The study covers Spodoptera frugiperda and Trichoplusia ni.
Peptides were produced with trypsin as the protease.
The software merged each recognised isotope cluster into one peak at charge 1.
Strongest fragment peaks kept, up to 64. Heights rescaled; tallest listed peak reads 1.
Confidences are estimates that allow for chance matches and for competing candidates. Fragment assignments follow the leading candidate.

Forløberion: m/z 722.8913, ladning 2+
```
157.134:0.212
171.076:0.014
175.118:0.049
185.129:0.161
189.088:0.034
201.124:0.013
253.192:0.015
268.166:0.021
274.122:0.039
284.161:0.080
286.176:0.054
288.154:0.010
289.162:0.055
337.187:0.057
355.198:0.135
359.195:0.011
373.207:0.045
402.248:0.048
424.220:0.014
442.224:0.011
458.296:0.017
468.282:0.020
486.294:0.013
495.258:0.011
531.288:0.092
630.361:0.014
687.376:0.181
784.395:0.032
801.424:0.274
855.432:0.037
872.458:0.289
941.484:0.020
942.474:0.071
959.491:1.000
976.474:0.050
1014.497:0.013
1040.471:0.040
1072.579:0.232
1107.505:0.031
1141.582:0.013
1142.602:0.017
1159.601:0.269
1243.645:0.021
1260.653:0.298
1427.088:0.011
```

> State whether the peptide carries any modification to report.
None.

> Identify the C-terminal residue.
R (arginine).

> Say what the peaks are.
175.118 [y1 +R], 289.162 [y2 +N], 402.248 [y3 +I], 531.288 [y4 +E], 630.361 [y5 +V], 687.376 [y6 +G], 801.424 [y7 +N], 872.458 [y8 +A], 959.491 [y9 +S], 1072.579 [y10 +L], 1159.601 [y11 +S], 1260.653 [y12 +T], 185.129 [b2 +AI], 286.176 [b3 +T], 373.207 [b4 +S], 486.294 [b5 +L], 784.395 [y7-NH3], 855.432 [y8-NH3], 941.484 [y9-H2O], 942.474 [y9-NH3], 1141.582 [y11-H2O], 1243.645 [y12-NH3], 268.166 [b3-H2O], 355.198 [b4-H2O], 468.282 [b5-H2O], 157.134 [a2], 458.296 [a5], 171.076 [internal TS-H2O], 189.088 [internal TS], 201.124 [internal SL], 288.154 [internal SLS], 359.195 [internal SLSA]

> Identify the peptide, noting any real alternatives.
- AITSLSANGVEINR: 99%

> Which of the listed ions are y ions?
y1, y2, y3, y4, y5, y6, y7, y8, y9, y10, y11 and y12.

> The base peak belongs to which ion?
m/z 959.491 is assigned as y9, that is, the last 9 residues (SANGVEINR), charge 1+.

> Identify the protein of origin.
Pre-mRNA-processing factor 6 (SFRICE_002178, A0A2H1W4Y1, Spodoptera frugiperda), residues 478 to 491; it is shared, with other genes numbering 2.